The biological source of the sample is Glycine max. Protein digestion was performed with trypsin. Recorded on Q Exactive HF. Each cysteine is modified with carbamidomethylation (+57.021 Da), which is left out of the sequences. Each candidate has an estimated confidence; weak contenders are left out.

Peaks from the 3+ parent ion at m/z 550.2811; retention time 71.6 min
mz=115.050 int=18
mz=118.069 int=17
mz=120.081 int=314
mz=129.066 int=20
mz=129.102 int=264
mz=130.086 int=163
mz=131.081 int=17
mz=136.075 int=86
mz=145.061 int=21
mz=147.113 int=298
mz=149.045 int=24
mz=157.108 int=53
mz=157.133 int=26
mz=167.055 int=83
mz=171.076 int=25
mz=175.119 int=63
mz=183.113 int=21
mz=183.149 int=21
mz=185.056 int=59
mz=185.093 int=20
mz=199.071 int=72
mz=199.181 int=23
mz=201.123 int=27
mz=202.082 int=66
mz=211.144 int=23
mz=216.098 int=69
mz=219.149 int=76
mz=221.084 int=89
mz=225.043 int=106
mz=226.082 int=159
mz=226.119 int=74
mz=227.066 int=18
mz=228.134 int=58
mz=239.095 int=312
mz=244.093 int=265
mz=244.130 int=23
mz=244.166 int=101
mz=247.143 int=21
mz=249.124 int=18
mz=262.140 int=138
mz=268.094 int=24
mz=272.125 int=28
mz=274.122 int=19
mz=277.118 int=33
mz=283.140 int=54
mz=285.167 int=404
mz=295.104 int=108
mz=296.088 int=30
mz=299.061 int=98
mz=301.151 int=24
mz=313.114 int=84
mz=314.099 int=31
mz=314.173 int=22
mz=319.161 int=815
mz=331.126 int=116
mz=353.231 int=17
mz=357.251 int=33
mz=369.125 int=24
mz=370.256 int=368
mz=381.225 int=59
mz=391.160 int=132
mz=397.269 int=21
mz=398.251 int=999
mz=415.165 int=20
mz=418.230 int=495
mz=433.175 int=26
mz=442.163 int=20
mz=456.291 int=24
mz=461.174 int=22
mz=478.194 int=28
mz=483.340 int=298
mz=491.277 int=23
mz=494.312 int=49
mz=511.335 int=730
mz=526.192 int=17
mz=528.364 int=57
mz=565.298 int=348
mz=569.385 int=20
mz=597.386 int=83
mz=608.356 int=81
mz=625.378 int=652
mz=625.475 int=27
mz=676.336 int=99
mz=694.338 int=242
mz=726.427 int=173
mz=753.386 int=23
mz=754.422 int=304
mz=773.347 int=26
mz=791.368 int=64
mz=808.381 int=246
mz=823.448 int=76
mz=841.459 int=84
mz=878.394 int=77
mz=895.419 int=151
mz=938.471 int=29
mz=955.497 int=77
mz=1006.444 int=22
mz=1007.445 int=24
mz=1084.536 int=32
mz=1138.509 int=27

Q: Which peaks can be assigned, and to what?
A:
147.113 → y1 +K
262.140 → y2 +D
319.161 → y3 +G
418.230 → y4 +V
565.298 → y5 +F
694.338 → y6 +E
808.381 → y7 +N
895.419 → y8 +S
1138.509 → y10 +NE
285.167 → b2 +RQ
398.251 → b3 +L
511.335 → b4 +L
625.378 → b5 +N
754.422 → b6 +E
841.459 → b7 +S
955.497 → b8 +N
1084.536 → b9 +E
129.102 → y1-H2O
130.086 → y1-NH3
244.130 → y2-H2O
301.151 → y3-H2O
676.336 → y6-H2O
878.394 → y8-NH3
1006.444 → y9-H2O
381.225 → b3-NH3
494.312 → b4-NH3
608.356 → b5-NH3
823.448 → b7-H2O
938.471 → b8-NH3
370.256 → a3
483.340 → a4
597.386 → a5
726.427 → a6
202.082 → internal SN
216.098 → internal NE-CO
219.149 → internal FV-CO
226.082 → internal NE-H2O
228.134 → internal LN
244.093 → internal NE
247.143 → internal FV
249.124 → internal EF-CO
272.125 → internal VGD
277.118 → internal EF
313.114 → internal NES-H2O
331.126 → internal NES
391.160 → internal NEF
478.194 → internal SNEF
120.081 → immonium F
1007.445 → y9-H2O isotope

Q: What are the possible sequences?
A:
1) RQLLNESNEFVGDK (confidence 0.99)

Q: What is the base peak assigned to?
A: It is b3 at m/z 398.251: the first 3 residues (RQL), charge 1+.

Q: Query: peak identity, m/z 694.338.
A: The signal at m/z 694.338 corresponds to y6, namely the last 6 residues (EFVGDK), charge 1+.

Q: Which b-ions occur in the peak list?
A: b2, b3, b4, b5, b6, b7, b8 and b9.